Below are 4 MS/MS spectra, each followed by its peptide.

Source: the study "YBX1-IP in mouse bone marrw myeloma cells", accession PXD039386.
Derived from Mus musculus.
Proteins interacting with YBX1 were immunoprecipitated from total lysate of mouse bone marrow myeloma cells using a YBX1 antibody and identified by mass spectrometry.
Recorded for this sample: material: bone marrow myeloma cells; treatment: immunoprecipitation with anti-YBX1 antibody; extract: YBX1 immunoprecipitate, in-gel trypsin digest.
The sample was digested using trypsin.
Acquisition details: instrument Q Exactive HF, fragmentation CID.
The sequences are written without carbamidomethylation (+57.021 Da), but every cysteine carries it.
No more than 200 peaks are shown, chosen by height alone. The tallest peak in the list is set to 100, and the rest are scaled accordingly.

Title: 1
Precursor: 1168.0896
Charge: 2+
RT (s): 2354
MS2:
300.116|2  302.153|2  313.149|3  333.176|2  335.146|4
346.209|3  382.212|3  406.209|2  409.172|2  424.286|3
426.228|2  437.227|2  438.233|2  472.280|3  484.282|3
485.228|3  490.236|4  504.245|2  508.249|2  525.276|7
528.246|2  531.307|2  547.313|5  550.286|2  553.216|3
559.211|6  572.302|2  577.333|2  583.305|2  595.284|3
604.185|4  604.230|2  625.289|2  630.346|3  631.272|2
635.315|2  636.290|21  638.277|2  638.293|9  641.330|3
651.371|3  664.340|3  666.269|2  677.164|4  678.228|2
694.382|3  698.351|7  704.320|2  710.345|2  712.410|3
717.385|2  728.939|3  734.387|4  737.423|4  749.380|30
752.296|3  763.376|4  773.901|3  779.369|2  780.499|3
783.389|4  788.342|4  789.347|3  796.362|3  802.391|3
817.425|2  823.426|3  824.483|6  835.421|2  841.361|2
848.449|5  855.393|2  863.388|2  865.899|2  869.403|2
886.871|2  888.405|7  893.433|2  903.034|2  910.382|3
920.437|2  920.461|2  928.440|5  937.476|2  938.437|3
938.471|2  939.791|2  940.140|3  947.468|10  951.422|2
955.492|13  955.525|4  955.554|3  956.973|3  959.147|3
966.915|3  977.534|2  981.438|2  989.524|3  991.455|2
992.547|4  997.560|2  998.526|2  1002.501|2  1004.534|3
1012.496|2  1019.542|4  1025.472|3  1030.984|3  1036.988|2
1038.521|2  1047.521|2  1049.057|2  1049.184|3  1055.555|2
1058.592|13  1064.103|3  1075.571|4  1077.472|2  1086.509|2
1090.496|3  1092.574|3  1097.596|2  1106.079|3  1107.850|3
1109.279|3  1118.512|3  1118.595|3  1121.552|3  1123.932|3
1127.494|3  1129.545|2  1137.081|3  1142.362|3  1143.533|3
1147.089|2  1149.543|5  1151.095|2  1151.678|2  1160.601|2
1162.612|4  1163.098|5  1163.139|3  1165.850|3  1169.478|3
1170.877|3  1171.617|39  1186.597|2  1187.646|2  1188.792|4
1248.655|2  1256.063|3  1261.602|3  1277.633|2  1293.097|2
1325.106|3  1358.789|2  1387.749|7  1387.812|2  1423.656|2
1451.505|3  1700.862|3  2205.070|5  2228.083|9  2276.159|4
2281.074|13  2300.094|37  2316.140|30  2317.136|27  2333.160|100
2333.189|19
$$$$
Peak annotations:
335.146  y2
636.290  y5
749.380  y6
848.449  y7
1058.592  y9
484.282  b4
734.387  b6
835.421  b7
1149.543  b10
1038.521  y18-NH3++
817.425  b7-H2O
1121.552  a10
Proposed peptides:
1) ELQLYSTEGQQPLVLPGFCR: high, 85%

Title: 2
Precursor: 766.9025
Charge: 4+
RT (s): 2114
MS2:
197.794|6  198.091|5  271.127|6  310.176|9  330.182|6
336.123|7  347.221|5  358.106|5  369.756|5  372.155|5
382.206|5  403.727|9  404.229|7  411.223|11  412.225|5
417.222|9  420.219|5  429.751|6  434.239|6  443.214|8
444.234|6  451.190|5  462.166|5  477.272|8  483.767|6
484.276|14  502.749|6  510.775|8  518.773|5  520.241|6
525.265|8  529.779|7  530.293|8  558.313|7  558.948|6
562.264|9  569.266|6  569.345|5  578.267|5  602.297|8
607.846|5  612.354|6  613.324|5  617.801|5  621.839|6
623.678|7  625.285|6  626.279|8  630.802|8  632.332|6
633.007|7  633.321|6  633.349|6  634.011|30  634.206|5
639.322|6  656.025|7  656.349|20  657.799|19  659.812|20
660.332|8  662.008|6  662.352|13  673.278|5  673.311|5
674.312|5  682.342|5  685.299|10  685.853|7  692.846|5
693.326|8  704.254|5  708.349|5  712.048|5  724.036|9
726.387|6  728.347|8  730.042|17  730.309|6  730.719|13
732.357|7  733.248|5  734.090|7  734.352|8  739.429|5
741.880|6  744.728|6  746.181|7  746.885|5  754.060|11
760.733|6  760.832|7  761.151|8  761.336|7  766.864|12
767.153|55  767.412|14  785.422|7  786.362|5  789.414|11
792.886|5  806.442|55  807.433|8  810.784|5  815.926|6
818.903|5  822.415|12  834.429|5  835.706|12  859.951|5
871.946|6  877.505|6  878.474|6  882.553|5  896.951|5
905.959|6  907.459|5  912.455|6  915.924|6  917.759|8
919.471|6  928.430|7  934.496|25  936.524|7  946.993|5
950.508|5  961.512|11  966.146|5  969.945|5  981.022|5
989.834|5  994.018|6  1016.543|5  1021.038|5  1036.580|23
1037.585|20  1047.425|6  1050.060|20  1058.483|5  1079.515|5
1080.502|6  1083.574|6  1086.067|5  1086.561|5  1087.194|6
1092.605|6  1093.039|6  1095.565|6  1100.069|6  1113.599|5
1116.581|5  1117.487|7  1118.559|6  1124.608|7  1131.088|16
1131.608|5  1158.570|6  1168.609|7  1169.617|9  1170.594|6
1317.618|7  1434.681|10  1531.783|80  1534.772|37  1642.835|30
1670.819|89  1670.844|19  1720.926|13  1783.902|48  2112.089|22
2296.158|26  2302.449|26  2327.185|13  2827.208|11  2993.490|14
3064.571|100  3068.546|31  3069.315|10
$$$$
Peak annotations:
310.176  y2
411.223  y3
525.265  y4
806.442  y7
403.727  y7++
934.496  y9
1168.609  y11
912.455  y16++
2327.185  y20
434.239  b8++
483.767  b9++
1113.599  b10
1670.819  b14
1783.902  b15
633.007  b16+++
662.008  b17+++
730.042  b19+++
789.414  y7-NH3
632.332  y12-H2O++
1642.835  y15-H2O
822.415  y15-NH3++
1086.067  b19-NH3++
1169.617  b21-H2O++
3064.571  precursor
660.332  PLANTY internal
404.229  y7++ iso1
412.225  y3 iso1
1086.561  b19-NH3++ iso1
Proposed peptides:
1) RGEGKPLEVFQYEHILSFGAPLANTYK: high, 90%

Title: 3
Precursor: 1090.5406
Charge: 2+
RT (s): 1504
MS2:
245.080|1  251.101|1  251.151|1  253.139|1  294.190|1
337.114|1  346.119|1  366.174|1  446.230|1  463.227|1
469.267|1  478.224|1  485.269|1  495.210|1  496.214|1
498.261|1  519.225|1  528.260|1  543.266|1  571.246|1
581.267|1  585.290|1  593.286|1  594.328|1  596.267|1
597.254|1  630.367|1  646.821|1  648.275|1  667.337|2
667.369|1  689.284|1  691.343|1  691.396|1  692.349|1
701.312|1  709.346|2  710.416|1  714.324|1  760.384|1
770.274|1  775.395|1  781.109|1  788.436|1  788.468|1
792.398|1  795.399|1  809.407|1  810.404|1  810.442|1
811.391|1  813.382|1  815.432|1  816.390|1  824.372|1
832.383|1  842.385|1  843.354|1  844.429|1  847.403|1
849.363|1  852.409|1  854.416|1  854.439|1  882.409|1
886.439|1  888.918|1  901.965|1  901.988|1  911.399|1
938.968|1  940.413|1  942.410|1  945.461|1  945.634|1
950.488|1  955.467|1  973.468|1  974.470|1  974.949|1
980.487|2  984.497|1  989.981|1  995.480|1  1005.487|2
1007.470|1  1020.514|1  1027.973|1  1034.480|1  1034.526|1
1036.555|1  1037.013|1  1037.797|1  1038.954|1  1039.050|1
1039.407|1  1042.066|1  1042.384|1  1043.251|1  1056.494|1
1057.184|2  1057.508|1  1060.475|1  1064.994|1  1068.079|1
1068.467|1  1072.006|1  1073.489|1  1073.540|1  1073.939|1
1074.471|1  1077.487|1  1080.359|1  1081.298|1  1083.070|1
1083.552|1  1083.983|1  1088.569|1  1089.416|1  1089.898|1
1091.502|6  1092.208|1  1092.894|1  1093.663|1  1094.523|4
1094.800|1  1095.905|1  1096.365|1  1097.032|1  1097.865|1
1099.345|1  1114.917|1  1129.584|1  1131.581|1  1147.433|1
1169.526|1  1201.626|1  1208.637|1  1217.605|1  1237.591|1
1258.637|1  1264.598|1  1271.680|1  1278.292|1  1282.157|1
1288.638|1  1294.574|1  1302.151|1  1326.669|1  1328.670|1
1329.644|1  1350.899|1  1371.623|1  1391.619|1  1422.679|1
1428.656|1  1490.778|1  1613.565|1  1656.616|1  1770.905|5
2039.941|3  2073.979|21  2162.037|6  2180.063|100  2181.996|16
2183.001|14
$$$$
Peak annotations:
667.337  y5
795.399  y6
852.409  y7
980.487  y8
1094.523  y9
251.151  b2
366.174  b3
596.267  b5
709.346  b6
810.404  b7
973.468  b8
1328.670  b11
882.409  b15++
1077.487  y9-NH3
691.343  b6-H2O
792.398  b7-H2O
955.467  b8-H2O
945.461  a8
2180.063  precursor
Proposed peptides:
1) LHDETLTYLNQGQSYEIR: high, 90%

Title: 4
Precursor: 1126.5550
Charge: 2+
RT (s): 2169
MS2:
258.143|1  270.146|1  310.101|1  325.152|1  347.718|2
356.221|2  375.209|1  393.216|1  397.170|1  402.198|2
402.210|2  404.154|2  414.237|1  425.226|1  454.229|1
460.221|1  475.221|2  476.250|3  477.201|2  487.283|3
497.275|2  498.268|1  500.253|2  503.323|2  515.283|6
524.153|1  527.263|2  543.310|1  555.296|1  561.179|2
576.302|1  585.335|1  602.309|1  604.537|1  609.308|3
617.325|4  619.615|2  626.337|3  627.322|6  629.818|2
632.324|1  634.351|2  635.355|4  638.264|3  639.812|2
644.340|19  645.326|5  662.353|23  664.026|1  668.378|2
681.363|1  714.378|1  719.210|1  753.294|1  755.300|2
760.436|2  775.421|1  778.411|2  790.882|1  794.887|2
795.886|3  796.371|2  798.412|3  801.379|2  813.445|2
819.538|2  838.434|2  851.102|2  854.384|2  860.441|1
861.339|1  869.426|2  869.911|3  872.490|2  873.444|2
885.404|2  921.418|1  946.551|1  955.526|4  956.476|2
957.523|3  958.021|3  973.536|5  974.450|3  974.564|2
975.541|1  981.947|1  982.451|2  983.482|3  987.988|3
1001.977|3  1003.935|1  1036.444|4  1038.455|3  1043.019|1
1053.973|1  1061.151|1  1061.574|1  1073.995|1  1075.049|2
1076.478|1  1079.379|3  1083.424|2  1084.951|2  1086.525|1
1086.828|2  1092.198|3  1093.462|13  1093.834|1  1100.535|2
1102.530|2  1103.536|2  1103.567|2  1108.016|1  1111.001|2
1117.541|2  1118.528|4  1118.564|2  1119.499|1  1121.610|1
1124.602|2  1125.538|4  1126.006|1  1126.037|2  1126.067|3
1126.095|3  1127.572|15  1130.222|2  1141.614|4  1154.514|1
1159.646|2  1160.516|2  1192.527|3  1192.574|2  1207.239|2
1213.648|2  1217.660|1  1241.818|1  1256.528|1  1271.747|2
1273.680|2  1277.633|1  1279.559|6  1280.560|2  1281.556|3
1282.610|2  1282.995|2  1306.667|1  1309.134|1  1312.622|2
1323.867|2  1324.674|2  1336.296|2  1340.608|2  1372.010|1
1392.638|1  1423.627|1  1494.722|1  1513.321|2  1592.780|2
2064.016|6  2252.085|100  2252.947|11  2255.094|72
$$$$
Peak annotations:
638.264  y5
753.294  y6
1036.444  y9
1093.462  y10
1192.527  y11
1279.559  y12
1392.638  y13
795.886  y15++
869.426  y16++
2064.016  y19
402.198  b4
515.283  b5
662.353  b6
860.441  b8
973.536  b9
1159.646  b11
974.450  y18-NH3++
270.146  b3-H2O
497.275  b5-H2O
644.340  b6-H2O
645.326  b6-NH3
955.526  b9-H2O
1141.614  b11-H2O
1117.541  precursor-H2O++
2252.085  precursor
414.237  SVNL internal
1280.560  y12 iso1
1281.556  y12 iso2
Proposed peptides:
1) TSVNLFPTISVGPSVDSSCER: high, 90%